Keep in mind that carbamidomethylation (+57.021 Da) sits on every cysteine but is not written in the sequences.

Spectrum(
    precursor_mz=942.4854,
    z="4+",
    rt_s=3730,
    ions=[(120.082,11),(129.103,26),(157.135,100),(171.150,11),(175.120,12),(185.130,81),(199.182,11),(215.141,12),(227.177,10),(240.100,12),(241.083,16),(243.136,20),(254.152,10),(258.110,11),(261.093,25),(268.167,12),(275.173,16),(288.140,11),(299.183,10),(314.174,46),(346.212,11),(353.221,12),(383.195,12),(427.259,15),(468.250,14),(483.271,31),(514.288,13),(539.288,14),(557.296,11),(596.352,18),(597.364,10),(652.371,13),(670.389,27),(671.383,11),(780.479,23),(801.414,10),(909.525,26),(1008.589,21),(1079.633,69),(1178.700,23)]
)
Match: [Carbamyl]-LELSGVMESVIALCASEQEEEQLVAVEALIHAAGK
Estimated probability: 90%
Modified residues: carbamylation on the N-terminus
Chemical formula: C161H268N42O57S2
Theoretical neutral mass: 3765.8805 Da
Backbone bonds with an ion: 9 of 34
Species: Homo sapiens
Order not shown by the fragments: L1-L23, A28-L29, A33-K35
Fragment matches: 129.10 = a1 | 275.17 = y3 | 288.14 = int(GVM) | 314.17 = int(EAL) | 346.21 = y4 | 427.26 = int(EALI) | 468.25 = b4-18 | 483.27 = y5 | 596.35 = y6 | 780.48 = y8 | 909.53 = y9 | 1008.59 = y10 | 1079.63 = y11 | 1178.70 = y12

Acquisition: The sample was obtained from Homo sapiens. Fragmentation | HCD.